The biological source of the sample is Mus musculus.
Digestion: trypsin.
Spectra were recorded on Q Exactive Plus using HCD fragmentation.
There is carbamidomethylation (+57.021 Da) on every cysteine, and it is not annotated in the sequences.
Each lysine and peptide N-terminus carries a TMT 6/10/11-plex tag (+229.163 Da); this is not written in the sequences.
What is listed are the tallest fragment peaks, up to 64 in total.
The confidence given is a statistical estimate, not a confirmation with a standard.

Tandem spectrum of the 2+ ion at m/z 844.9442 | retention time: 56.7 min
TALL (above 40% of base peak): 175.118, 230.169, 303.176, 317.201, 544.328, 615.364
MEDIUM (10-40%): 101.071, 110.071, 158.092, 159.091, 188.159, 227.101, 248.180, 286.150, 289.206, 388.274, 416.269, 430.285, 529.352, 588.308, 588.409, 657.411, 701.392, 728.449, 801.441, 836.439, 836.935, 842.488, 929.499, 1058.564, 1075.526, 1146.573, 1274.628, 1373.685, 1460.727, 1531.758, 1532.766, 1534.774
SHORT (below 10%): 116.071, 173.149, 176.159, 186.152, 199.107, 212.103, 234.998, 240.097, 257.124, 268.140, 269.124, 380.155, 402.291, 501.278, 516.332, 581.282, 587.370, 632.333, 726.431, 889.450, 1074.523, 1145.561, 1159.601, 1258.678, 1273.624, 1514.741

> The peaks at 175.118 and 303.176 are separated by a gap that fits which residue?
Peak-to-peak difference 128.058; matches glutamine (Q), residue mass 128.059.

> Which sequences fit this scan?
SVQAWQQTVEQR
Match probability: 99%
Other possibilities: none found

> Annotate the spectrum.
Q immonium 101.07 | y1-NH3 158.09 | W immonium 159.09 | y1 175.12 | tag ion 230.17 | internal-QQ 257.12 | y2-NH3 286.15 | a1 289.21 | y2 303.18 | b1 317.20 | a2 388.27 | b2 416.27 | a3 516.33 | b3 544.33 | a4 587.37 | b4 615.36 | y5 632.33 | b5 801.44 | precursor-NH3^2 836.44 | b6 929.50 | y8 1074.52 | y9 1145.56 | y10 1273.62

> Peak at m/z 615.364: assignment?
m/z 615.364, ion b4, the first 4 residues (SVQA), charge 1+.

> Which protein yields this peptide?
Centrosomal protein of 97 kDa (Cep97, Q9CZ62), residues 626 to 637 (shared; other genes: 1).

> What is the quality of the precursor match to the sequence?
The mass error is -6.3 ppm, as the calculated m/z is 844.9495.

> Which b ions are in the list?
b1, b2, b3, b4, b5 and b6.